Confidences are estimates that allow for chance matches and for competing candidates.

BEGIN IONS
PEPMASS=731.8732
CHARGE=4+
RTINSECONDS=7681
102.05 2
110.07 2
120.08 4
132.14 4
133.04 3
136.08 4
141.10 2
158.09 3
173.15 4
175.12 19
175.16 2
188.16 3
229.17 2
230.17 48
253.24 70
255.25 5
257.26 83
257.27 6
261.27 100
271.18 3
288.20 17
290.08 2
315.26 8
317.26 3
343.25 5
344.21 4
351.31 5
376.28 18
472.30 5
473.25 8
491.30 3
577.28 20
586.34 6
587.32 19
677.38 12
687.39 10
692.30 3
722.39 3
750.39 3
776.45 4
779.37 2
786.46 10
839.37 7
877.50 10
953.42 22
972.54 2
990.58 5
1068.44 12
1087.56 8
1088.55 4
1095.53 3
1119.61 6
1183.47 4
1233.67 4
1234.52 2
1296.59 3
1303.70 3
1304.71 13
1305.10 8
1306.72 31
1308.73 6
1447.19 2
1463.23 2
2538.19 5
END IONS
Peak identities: 102.05 = imm E; 120.08 = imm F; 133.04 = imm C(cam); 136.08 = imm Y; 158.09 = y1-NH3; 175.12 = y1; 230.17 = cleaved tag; 271.18 = y2-NH3; 288.20 = y2; 315.26 = a1; 343.25 = b1; 472.30 = b2; 577.28 = y4; 587.32 = b3; 692.30 = y5; 722.39 = a4; 750.39 = b4; 839.37 = y6; 953.42 = y7; 1068.44 = y8; 1183.47 = y9
Sequence: (+229.16)-LEDYK(+229.16)NYK(+229.16)DDNFDC(+57.02)ELR [99%]
Mods: a TMT 6/10/11-plex tag on the N-terminus, a TMT 6/10/11-plex tag on K5, a TMT 6/10/11-plex tag on K8 and carbamidomethylation on C14
Chemical formula: C120[13C]12H201N28[15N]3O41S
Calculated monoisotopic mass: 2923.4631 Da
Explained intensity: 31%
Bond coverage: 12 of 16
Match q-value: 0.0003
Species: Mytilus galloprovincialis
Apparently also in the isolation window: (+229.16)-NELTVWDK(+229.16), 2+, precursor 731.92. Ions: 376.28 = y1; 473.25 = b2; 491.30 = y2; 586.34 = b3; 677.38 = y3; 687.39 = b4; 776.45 = y4; 786.46 = b5; 877.50 = y5; 972.54 = b6; 990.58 = y6; 1087.56 = b7

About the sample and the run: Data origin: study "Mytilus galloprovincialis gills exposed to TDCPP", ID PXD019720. Sample origin: Mytilus galloprovincialis. The sample: run type: fraction series; material: gills; mixed conditions: control, solvent control (acetone) and TDCPP 10 µg/L at 7 and 28 days; extract: high pH reversed-phase peptide fraction; fraction: fraction 4. Cleaved with trypsin. The mass spectrometer was LTQ Orbitrap Elite.